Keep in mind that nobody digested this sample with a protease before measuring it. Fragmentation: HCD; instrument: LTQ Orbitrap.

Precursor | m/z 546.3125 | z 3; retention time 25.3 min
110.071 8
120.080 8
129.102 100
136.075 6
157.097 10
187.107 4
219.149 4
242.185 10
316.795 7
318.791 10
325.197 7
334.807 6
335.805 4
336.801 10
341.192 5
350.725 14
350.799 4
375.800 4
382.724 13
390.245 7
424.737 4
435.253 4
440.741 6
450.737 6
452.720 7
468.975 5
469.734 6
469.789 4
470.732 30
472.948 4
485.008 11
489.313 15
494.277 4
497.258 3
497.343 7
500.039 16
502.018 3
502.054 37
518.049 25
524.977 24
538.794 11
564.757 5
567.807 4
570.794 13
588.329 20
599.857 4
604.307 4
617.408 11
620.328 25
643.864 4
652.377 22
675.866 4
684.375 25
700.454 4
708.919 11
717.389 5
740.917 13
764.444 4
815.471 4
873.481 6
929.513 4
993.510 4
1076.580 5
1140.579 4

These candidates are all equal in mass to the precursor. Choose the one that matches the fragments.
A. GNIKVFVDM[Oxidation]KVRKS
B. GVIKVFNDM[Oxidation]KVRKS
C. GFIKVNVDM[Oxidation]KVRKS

Answer: B
b and y ions matched to peaks: 6 for A, 15 for B and 6 for C.

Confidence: 99%
Peak labels: 390.245 -> y3; 489.313 -> y4; 617.408 -> y5; 764.444 -> y6; 382.724 -> y6++; 993.510 -> y8; 497.258 -> y8++; 1140.579 -> y9; 570.794 -> y9++; 620.328 -> y10++; 684.375 -> y11++; 740.917 -> y12++; 494.277 -> y12+++; 157.097 -> b2; 497.343 -> b5; 873.481 -> b8; 350.725 -> y6-CH4SO++; 815.471 -> y7-CH4SO; 929.513 -> y8-CH4SO; 1076.580 -> y9-CH4SO; 538.794 -> y9-CH4SO++; 588.329 -> y10-CH4SO++; 652.377 -> y11-CH4SO++; 675.866 -> y11-NH3++; 708.919 -> y12-CH4SO++; 129.102 -> a2; 242.185 -> a3; 524.977 -> p-CH4SO+++; 120.080 -> imm(F)